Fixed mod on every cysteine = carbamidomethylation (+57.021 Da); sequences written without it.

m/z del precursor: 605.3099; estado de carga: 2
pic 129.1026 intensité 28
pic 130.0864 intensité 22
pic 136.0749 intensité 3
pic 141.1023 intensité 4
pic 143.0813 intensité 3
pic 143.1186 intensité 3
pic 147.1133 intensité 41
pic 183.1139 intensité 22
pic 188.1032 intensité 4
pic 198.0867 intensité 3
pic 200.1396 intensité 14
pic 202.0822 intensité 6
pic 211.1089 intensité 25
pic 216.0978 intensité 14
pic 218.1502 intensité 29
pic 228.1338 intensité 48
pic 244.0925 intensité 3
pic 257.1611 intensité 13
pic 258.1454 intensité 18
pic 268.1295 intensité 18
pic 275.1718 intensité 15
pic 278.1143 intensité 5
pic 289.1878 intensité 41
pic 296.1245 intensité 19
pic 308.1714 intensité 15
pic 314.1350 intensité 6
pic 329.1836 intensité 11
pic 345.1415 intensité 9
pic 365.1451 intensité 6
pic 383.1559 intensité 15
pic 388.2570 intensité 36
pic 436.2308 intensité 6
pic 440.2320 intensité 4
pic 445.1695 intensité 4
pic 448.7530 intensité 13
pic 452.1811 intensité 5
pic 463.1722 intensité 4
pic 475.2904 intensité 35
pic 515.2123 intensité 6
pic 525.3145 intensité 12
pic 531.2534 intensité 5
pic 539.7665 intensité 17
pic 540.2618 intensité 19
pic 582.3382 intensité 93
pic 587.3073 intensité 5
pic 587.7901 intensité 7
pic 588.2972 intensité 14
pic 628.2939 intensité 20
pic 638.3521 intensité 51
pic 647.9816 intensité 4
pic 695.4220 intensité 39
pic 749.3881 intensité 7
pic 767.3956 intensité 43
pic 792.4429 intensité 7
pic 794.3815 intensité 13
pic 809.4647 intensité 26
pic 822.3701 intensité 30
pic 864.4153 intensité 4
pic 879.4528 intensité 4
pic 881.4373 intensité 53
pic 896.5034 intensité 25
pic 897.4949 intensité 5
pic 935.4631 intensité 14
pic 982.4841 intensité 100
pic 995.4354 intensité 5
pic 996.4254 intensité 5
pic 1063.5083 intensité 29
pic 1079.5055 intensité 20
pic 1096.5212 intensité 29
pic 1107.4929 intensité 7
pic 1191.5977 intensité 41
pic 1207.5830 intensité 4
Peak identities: {"147.1133": "y1", "218.1502": "y2", "289.1878": "y3", "388.2570": "y4", "475.2904": "y5", "638.3521": "y6", "767.3956": "y7", "881.4373": "y8", "982.4841": "y9", "1096.5212": "y10", "228.1338": "b2", "329.1836": "b3", "822.3701": "b7", "1063.5083": "b10", "129.1026": "y1-H2O", "130.0864": "y1-NH3", "749.3881": "y7-H2O", "864.4153": "y8-NH3", "1079.5055": "y10-NH3", "539.7665": "y10-H2O++", "211.1089": "b2-NH3", "200.1396": "a2", "143.0813": "internal AA", "188.1032": "internal NT-CO", "198.0867": "internal NT-H2O", "216.0978": "internal NT", "244.0925": "internal NE", "258.1454": "internal SVA", "345.1415": "internal TNE", "136.0749": "immonium Y"}
ID: LNTNEYSVAAK (0.99)
Modifications: none | Molecular formula: C52H84N14O19 | Monoisotopic mass: 1208.6037 Da | Explained intensity: 58% | Backbone bonds with an ion: 10 of 10 | Measured neutral mass: 1208.605 Da

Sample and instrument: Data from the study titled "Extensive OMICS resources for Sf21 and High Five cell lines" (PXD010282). The study's record names Spodoptera frugiperda and Trichoplusia ni. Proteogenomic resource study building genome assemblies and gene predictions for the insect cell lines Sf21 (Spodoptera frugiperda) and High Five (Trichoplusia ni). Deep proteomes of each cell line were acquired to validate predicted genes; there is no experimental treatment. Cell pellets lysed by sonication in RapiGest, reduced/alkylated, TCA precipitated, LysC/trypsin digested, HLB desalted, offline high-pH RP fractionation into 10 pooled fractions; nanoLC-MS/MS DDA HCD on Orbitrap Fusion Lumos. The proteins were cleaved with trypsin. Fragment m/z values are singly charged equivalents where a charge could be assigned, and as recorded otherwise.